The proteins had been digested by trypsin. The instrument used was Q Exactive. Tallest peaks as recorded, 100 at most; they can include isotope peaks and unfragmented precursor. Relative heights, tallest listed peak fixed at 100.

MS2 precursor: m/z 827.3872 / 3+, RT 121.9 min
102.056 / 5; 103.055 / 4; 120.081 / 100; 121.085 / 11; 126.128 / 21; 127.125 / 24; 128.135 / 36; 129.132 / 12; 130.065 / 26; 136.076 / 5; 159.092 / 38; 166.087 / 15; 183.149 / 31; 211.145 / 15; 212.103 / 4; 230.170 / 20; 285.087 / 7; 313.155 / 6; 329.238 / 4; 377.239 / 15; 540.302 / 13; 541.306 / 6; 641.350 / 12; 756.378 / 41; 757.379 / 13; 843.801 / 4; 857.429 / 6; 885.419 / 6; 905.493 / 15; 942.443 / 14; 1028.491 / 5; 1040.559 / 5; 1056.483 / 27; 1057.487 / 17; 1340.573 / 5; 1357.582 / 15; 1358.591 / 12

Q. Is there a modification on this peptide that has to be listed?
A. Yes, the peptide bears a TMT 6/10/11-plex tag on the N-terminus.

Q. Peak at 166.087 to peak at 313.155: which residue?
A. The peaks are 147.068 apart, matching phenylalanine (F) with residue mass 147.068.

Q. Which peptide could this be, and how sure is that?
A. [TMT6plex]-FYTDEGNWDLTGNNTPIFF (near certain)

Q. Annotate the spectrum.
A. 166.09 -> y1 | 313.16 -> y2 | 377.24 -> b1 | 540.30 -> b2 | 641.35 -> b3 | 756.38 -> b4 | 885.42 -> b5 | 942.44 -> b6 | 1056.48 -> b7 | 1357.58 -> b9 | 1340.57 -> b9-NH3 | 857.43 -> a5 | 1028.49 -> a7 | 183.15 -> internal-PI-CO | 211.15 -> internal-PI | 102.06 -> imm. E | 120.08 -> imm. F | 136.08 -> imm. Y | 159.09 -> imm. W | 230.17 -> whole tag | 126.13 -> reporter ion | 127.13 -> reporter ion | 128.14 -> reporter ion | 129.13 -> reporter ion | 121.09 -> imm. F isotope | 541.31 -> b2 isotope | 757.38 -> b4 isotope | 1057.49 -> b7 isotope | 1358.59 -> b9 isotope

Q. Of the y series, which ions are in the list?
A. y1 and y2.